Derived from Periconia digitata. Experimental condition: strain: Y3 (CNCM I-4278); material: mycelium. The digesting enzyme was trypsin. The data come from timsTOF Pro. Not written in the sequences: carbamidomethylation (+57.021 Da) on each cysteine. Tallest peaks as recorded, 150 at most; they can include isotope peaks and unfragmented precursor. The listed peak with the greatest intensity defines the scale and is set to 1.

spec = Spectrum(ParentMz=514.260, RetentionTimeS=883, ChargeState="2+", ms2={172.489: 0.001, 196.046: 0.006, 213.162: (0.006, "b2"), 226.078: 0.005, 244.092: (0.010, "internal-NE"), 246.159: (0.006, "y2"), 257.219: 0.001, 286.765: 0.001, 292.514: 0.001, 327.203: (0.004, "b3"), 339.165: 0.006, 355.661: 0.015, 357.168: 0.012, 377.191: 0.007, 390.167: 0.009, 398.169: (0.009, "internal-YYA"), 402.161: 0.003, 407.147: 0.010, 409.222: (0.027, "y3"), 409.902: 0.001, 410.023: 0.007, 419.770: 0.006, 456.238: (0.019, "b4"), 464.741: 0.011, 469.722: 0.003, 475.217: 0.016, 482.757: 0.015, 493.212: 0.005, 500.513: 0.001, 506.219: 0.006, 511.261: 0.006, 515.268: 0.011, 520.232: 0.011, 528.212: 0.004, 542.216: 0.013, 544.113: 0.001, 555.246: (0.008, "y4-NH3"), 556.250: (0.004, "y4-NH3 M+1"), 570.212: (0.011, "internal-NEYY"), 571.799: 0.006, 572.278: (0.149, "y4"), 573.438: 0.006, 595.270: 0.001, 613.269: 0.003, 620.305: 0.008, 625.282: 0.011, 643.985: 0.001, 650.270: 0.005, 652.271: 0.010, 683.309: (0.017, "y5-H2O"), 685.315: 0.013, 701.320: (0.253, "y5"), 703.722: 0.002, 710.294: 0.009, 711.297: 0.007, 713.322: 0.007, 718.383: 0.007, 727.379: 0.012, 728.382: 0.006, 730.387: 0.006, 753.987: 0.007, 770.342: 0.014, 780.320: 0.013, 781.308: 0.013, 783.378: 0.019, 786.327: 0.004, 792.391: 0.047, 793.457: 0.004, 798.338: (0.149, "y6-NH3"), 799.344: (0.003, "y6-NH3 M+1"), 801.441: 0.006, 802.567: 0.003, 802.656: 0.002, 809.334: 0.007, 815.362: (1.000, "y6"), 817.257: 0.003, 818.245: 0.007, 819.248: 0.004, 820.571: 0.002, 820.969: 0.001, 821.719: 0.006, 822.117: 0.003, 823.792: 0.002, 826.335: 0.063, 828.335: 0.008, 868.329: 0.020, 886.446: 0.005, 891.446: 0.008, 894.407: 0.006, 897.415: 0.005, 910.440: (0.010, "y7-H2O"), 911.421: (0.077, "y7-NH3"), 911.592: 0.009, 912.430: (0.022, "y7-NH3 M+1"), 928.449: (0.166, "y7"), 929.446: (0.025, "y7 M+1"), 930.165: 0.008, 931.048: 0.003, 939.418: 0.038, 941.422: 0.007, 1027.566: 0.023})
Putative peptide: VLNEYYAR (0.99)
Precursor neutral mass: 1026.505 Da